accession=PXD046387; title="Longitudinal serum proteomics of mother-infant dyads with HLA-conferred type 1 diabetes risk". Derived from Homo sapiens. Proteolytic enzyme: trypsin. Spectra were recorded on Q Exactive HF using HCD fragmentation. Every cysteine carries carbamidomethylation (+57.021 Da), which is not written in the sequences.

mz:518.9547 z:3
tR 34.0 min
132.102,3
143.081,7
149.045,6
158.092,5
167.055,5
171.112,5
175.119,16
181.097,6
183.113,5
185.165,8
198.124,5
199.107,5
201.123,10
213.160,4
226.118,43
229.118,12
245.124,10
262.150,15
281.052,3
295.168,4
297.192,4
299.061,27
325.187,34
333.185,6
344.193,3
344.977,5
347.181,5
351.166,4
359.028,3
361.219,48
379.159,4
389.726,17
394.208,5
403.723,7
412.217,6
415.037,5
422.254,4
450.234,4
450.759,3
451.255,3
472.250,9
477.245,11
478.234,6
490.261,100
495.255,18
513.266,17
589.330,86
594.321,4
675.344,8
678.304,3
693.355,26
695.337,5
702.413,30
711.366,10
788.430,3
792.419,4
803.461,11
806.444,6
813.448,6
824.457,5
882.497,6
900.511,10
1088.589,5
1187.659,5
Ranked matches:
1. [+43.0058]-VPQVSTPTLVEVSR | 80%
2. anything else | 20%
Observed mass: 1553.842 Da
Interpreted peaks: y1 at 175.119 | y2 at 262.150 | y3 at 361.219 | y4 at 490.261 | y5 at 589.330 | y5²⁺ at 295.168 | y6 at 702.413 | y7 at 803.461 | y8 at 900.511 | y8²⁺ at 450.759 | y10 at 1088.589 | y11 at 1187.659 | b1 at 143.081 | y1-NH3 at 158.092 | y2-NH3 at 245.124 | y3-NH3 at 344.193 | y4-H2O at 472.250 | y8-H2O at 882.497 | b3-NH3 at 351.166 | b4-NH3 at 450.234 | internal TP-CO at 171.112 | internal TP-H2O at 181.097 | internal LV-CO at 185.165 | internal PQ-CO at 198.124 | internal TP at 199.107 | internal VE-CO at 201.123 | internal LV at 213.160 | internal PQ at 226.118 | internal VE at 229.118 | internal PQV at 325.187 | internal PQVS at 412.217 | internal PQVST at 513.266